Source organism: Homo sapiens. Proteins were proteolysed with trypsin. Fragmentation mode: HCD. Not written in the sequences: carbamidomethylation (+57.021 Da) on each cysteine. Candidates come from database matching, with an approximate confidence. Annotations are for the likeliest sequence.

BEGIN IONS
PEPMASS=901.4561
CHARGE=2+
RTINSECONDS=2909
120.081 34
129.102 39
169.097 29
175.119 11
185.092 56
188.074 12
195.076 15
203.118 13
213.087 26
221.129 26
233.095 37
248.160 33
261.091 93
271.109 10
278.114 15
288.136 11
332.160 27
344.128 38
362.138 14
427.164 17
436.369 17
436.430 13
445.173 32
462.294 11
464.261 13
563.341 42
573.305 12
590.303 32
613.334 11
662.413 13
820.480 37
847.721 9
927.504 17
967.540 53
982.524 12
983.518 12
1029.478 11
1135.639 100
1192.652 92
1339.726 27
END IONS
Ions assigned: y11 = 1135.639 | b2 = 261.091 | y12 = 1192.652 | y9 = 967.540 | y5 = 563.341 | y1-H2O = 129.102 | b3-H2O = 344.128 | y8 = 820.480 | a2 = 233.095 | F immonium = 120.081 | y2 = 248.160 | b4-H2O = 445.173 | internal-PA = 169.097 | y13 = 1339.726 | b3 = 362.138 | y6 = 662.413 | internal-PAFSAV = 573.305 | y4 = 462.294
Peptide: METTFGPAFSAVTTITK
Chance of being right: 0.99
PTMs: none
Molecular formula: C81H128N18O26S
Theoretical neutral mass: 1800.8968 Da
Taxon: Homo sapiens
Residues the ladder does not order: M1-E2, P7-A8, S10-A11, T14-I15, T16-K17